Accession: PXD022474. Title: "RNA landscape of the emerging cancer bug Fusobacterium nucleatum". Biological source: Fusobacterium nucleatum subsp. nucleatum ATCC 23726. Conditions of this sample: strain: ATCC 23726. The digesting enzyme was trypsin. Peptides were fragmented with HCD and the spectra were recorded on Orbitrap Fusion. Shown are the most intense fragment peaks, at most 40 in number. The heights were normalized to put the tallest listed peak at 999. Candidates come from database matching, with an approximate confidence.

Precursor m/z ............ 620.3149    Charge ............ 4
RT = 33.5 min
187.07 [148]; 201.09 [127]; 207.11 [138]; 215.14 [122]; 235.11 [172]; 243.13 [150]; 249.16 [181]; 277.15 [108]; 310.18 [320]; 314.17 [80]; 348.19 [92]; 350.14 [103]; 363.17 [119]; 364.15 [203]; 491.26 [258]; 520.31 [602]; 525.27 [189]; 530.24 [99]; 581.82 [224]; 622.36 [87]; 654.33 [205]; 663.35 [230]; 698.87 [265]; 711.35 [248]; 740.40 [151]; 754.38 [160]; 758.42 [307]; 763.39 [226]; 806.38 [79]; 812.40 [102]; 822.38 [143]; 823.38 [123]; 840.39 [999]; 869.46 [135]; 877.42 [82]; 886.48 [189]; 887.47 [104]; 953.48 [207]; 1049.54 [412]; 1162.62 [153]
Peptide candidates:
1. KSQFYGEIEAYLYQHTPLYK (high)
Elemental formula: C118H168N26O33
Calculated mass: 2477.2267 Da
Precursor mass error: +1.5 ppm
Bond coverage: 13 of 19
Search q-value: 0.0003
Protein's organism: Fusobacterium nucleatum
Explained peaks:
187.07 → internal GE
201.09 → internal EA
207.11 → internal AY-CO
215.14 → internal EI-CO
235.11 → internal AY
243.13 → internal EI
249.16 → internal YL-CO
277.15 → internal YL
310.18 → y2
314.17 → internal IEA
348.19 → internal AYL
350.14 → internal YGE
363.17 → internal SQF
364.15 → internal EAY
491.26 → b4
520.31 → y4
525.27 → y8^2
581.82 → y9^2
654.33 → b5
663.35 → y10^2
698.87 → y11^2
711.35 → b6
754.38 → y12-H2O^2
758.42 → y6
763.39 → y12^2
812.40 → a7
822.38 → b7-H2O
840.39 → b7
869.46 → y7-NH3
886.48 → y7
953.48 → b8
1049.54 → y8
1162.62 → y9